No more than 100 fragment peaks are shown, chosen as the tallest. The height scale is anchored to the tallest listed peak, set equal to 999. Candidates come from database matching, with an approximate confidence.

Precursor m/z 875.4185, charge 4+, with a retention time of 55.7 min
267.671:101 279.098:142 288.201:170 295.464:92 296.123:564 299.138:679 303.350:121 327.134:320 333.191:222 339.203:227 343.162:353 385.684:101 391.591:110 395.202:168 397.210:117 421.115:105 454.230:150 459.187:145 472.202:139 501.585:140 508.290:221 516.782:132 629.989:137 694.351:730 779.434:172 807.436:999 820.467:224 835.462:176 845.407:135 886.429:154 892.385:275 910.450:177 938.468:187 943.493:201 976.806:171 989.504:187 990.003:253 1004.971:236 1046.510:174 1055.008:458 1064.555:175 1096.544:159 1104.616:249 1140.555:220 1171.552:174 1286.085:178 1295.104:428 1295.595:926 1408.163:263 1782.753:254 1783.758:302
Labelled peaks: 296.123 y2+ +YN | 459.187 y3+ +Y | 910.450 y7+ | 395.202 b4+ | 508.290 b5+ +L | 694.351 b7+ +GE | 807.436 b8+ +I | 516.782 b10++ +PQ | 989.504 b17++ | 1295.104 b22++ | 279.098 y2-NH3+ | 1171.552 y9-NH3+ | 1286.085 b22-H2O++ | 339.203 int(IPQ) | 397.210 int(GEIP) | 454.230 int(DPQL) | 990.003 b17++ iso1
Call: LSHGLGEIPQFSWFHQIEM(ox)GYDPQLIYYN
Probability correct: 0.85
Also possible: other (confidence 0.15)
Explained intensity: 39%; Bonds covered: 9 of 28; Species: Drosophila melanogaster; Order not shown by the fragments: L1-G4, G6-E7, P9-Q10, F11-I17, E18-D22, P23-I26, Y28-N29

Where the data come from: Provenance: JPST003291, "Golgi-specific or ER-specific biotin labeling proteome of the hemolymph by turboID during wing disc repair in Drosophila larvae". This sample is of Drosophila melanogaster origin. Experimental condition: material: larval hemolymph; genotype: fat body Mgat2-V5-TurboID (Golgi-targeted); treatment: wing disc ablation. Digestion of the proteins employed trypsin. MS instrument: Q Exactive | fragmentation: HCD.